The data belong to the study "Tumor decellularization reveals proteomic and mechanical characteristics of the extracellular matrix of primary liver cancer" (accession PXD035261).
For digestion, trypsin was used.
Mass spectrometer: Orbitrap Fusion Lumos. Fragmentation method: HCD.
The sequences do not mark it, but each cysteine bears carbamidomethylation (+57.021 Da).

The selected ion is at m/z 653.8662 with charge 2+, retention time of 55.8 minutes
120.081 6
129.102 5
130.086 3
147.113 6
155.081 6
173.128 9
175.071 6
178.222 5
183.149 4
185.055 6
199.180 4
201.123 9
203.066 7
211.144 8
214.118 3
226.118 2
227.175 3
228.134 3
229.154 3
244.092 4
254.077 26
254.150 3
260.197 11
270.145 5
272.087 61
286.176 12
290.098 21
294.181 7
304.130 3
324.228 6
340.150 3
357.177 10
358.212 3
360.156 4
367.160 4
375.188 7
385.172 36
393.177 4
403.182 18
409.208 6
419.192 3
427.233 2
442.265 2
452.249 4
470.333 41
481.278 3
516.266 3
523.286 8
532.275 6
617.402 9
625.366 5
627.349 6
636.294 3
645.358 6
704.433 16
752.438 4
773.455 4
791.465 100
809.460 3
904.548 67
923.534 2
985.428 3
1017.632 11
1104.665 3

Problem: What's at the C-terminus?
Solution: That is lysine (K).

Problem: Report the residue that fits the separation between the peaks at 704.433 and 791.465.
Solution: It works out to 87.032, which fits serine (S) (residue mass 87.032).

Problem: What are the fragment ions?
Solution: y_1 +K = 147.113, y_2 +L = 260.197, y_4 +PL = 470.333, y_5 +F = 617.402, y_6 +S = 704.433, y_7 +S = 791.465, y_8 +I = 904.548, y_9 +L = 1017.632, y_10 +S = 1104.665, b_2 +DS = 203.066, b_3 +S = 290.098, b_4 +L = 403.182, b_5 +I = 516.266, y_1-H2O = 129.102, y_1-NH3 = 130.086, y_7-H2O = 773.455, b_2-H2O = 185.055, b_3-H2O = 272.087, b_4-H2O = 385.172, a_2 = 175.071, a_4 = 375.188, precursor-NH3^2 = 645.358, internal-SL-CO = 173.128, internal-PL-CO = 183.149, internal-LI-CO = 199.180, internal-SL = 201.123, internal-PL = 211.144, internal-LI = 227.175, internal-PLL = 324.228, internal-FPL = 358.212, internal-SSFP = 419.192, imm F = 120.081

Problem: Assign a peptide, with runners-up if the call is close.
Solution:
1) DSSLISSFPLLK	99%

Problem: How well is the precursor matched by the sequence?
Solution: Taking 653.8663 as the calculated m/z, the error equals -0.1 ppm.